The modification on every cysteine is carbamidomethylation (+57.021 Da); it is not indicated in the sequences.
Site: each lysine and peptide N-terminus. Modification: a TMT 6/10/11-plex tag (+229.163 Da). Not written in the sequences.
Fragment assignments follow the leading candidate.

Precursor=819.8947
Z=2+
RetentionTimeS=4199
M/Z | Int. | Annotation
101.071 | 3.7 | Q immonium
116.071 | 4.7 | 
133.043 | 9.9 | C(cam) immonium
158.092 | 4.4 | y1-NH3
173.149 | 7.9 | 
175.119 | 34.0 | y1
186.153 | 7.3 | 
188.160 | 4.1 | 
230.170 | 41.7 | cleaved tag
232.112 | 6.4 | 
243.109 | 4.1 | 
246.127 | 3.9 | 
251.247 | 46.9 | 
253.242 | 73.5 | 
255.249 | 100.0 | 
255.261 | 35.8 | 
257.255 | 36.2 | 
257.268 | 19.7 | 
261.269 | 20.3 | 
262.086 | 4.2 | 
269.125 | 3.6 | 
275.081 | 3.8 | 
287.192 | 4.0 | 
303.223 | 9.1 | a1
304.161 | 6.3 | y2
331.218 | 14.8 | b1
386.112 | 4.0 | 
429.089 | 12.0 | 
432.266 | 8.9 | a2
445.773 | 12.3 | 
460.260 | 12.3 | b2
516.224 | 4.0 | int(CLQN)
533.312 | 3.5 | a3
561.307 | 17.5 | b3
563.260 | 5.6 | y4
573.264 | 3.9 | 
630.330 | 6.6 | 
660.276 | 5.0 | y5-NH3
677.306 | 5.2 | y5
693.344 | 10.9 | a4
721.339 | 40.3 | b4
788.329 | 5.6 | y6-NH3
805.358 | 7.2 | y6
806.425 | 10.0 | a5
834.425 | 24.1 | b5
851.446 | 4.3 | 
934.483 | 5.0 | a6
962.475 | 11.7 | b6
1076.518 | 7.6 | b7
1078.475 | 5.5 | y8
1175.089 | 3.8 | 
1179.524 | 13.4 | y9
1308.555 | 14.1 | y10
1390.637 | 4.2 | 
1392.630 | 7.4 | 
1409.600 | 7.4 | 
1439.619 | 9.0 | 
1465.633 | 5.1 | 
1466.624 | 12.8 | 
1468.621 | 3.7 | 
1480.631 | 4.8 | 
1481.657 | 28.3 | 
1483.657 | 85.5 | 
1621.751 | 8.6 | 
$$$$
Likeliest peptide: TETCLQNCVER - 99%
Calculated monoisotopic mass: 1637.7704 Da
Intensity explained: 36%
Cleavages seen: 9 of 10
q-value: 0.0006
Protein: Mitochondrial import inner membrane translocase subunit (A0A3Q2DRZ1)
Position in protein: 58-68
Order not shown by the fragments: C8-V9

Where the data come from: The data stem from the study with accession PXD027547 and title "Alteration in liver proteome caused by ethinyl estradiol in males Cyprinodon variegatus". The sample originates from Cyprinodon variegatus. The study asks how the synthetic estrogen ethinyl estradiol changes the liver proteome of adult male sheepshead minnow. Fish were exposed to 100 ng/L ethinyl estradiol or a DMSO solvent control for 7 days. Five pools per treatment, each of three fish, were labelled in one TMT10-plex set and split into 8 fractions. Sample conditions: run type: fraction series; material: liver; sex: male; TMT mix: 5 ethinyl estradiol 100 ng/L pools and 5 solvent control (DMSO) pools; time: 7 days exposure. Protein digestion was performed with trypsin. Acquisition was done on LTQ Orbitrap Elite.